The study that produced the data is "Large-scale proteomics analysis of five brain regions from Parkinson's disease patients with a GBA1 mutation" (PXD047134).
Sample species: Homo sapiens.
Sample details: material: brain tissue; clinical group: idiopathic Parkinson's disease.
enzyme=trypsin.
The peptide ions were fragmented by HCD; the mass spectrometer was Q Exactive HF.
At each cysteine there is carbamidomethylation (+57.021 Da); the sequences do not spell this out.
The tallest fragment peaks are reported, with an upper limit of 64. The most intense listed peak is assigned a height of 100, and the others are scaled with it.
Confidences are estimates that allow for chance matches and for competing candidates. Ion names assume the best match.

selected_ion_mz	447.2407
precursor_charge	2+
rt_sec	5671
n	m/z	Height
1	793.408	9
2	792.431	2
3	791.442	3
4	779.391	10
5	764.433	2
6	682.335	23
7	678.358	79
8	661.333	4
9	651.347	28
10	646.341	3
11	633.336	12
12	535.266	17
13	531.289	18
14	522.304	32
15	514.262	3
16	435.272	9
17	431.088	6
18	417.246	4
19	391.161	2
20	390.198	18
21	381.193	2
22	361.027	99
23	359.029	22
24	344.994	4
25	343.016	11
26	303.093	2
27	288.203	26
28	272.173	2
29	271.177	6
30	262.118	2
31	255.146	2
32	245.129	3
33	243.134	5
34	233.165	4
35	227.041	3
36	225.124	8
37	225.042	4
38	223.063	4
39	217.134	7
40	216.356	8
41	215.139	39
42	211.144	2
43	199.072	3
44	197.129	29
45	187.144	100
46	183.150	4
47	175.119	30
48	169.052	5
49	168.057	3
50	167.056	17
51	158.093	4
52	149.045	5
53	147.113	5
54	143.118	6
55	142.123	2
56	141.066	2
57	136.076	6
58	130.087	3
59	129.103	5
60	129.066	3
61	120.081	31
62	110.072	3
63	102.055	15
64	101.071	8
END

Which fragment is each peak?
[(175.12, "y1"), (288.20, "y2"), (435.27, "y3"), (522.30, "y4"), (651.35, "y5"), (764.43, "y6"), (243.13, "b2"), (158.09, "y1-NH3"), (271.18, "y2-NH3"), (633.34, "y5-H2O"), (225.12, "b2-H2O"), (102.06, "a1"), (215.14, "a2"), (120.08, "immonium F")]

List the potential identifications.
1. ELESFLR [almost certain]

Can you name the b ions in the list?
b2.

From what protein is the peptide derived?
Microtubule-actin cross-linking factor 1, isoforms 1/2/3/4/5 (MACF1, Q9UPN3), residues 797 to 803.

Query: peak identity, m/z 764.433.
The peak at m/z 764.433 belongs to y6, i.e. the last 6 residues (LESFLR), charge 1+.

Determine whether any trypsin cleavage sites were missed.
Missed sites: 0.